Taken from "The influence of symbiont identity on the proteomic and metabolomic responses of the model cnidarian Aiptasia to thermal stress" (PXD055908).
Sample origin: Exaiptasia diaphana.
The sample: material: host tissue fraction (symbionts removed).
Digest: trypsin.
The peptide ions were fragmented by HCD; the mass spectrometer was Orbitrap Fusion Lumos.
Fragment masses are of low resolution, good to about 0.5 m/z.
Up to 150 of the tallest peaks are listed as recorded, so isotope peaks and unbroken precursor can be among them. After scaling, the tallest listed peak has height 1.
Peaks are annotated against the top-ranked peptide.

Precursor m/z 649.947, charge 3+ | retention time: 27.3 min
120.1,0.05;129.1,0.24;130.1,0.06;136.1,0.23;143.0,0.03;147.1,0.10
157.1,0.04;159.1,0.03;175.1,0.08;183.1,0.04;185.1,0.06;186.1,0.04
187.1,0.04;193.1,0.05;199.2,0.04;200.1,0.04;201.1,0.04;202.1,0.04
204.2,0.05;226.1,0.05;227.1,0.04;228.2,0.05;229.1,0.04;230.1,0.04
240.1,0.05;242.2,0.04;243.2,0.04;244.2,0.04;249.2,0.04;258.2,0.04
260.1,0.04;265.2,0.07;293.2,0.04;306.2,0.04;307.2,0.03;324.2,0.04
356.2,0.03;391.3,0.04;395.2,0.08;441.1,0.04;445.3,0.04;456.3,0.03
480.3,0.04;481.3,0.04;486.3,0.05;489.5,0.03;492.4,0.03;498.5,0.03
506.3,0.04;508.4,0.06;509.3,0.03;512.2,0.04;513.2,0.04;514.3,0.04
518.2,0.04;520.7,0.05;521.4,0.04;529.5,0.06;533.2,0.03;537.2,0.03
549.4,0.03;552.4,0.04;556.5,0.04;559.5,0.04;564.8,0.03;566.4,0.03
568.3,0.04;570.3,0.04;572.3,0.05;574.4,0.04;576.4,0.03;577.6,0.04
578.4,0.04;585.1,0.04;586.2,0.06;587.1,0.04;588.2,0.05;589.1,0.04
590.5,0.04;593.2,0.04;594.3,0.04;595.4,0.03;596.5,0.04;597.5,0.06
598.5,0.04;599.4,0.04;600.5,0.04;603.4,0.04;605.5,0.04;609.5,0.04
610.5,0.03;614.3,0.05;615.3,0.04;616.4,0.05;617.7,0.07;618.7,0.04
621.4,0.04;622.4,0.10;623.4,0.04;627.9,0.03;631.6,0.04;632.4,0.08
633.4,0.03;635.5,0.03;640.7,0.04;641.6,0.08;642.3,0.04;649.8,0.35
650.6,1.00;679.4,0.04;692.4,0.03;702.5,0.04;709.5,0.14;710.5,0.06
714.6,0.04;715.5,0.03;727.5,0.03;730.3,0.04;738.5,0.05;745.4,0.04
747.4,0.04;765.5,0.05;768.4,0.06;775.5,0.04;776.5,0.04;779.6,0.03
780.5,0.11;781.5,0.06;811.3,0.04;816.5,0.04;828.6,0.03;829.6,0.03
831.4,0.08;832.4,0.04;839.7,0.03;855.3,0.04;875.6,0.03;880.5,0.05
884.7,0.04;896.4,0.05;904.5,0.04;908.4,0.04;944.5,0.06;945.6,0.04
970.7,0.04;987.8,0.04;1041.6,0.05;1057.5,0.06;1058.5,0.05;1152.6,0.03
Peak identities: 175.1 = y1, 395.2 = y3, 508.4 = y4, 622.4 = y5, 709.5 = y6, 780.5 = y7, 828.6 = y14++, 293.2 = b2, 147.1 = b2++, 880.5 = b7, 692.4 = y6-NH3, 265.2 = a2, 136.1 = imm Y, 623.4 = y5 13C, 710.5 = y6 13C, 781.5 = y7 13C
Suggested sequence: YEEGHYTC(+57.02)QASNIYGR
Confidence: high
Close rivals: none close
Elemental formula: C83H118N24O29S; Calculated mass: 1946.8217 Da; Intensity explained: 15%; Bonds covered: 8 of 15; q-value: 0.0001